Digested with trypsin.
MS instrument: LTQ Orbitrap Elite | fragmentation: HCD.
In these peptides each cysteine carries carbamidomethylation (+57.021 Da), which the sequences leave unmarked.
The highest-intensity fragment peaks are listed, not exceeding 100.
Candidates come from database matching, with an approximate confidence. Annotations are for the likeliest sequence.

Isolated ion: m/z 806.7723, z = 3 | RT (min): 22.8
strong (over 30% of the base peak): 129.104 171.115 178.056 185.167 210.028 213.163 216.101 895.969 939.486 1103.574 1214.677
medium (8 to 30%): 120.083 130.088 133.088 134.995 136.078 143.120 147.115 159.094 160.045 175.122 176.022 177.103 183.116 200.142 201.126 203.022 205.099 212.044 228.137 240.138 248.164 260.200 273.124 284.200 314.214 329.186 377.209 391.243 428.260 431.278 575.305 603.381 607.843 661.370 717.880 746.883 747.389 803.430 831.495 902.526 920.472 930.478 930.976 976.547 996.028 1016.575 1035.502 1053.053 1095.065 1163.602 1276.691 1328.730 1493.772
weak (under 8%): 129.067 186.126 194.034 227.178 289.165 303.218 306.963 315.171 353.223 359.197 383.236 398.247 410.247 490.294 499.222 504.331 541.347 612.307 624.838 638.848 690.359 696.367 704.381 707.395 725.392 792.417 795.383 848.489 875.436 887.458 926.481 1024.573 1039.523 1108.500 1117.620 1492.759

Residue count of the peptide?
It contains 21 residues.

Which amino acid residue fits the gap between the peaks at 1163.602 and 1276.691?
A difference of 113.089 is observed; it matches leucine or isoleucine (L/I), residue mass 113.084.

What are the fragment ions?
y(1) at 147.115, y(2) at 303.218, y(3) at 431.278, y(5) at 661.370, y(6) at 792.417, y(7) at 920.472, y(8) at 1035.502, y(9) at 1163.602, y(10) at 1276.691, y(10)^2+ at 638.848, y(12) at 1492.759, y(12)^2+ at 746.883, y(13)^2+ at 803.430, y(15)^2+ at 895.969, y(16)^2+ at 939.486, y(17)^2+ at 996.028, y(18)^2+ at 1053.053, y(19)^2+ at 1103.574, b(2) at 213.163, b(3) at 314.214, b(4) at 428.260, b(5) at 541.347, y(1)-H2O at 129.104, y(1)-NH3 at 130.088, y(15)-NH3^2+ at 887.458, y(16)-H2O^2+ at 930.478, y(16)-NH3^2+ at 930.976, y(19)-NH3^2+ at 1095.065, b(4)-H2O at 410.247, a(2) at 185.167, int SGQ at 273.124, int VTN at 315.171, int TNL at 329.186, y(12)^2+ 13C at 747.389, y(12) 13C at 1493.772

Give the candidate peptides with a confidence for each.
LVTNLSGQLSELKDQMTEQRK
Probability: 90%
Probably mixed in: AVLNPTNADILIETK/2 at m/z 806.46, with b(2) at 171.115, y(2) at 248.164, b(3) at 284.200, y(3) at 377.209, b(4) at 398.247, y(4) at 490.294, y(5) at 603.381, y(7) at 831.495, y(8) at 902.526, y(9) at 1016.575, y(10) at 1117.620, y(11) at 1214.677, y(12) at 1328.730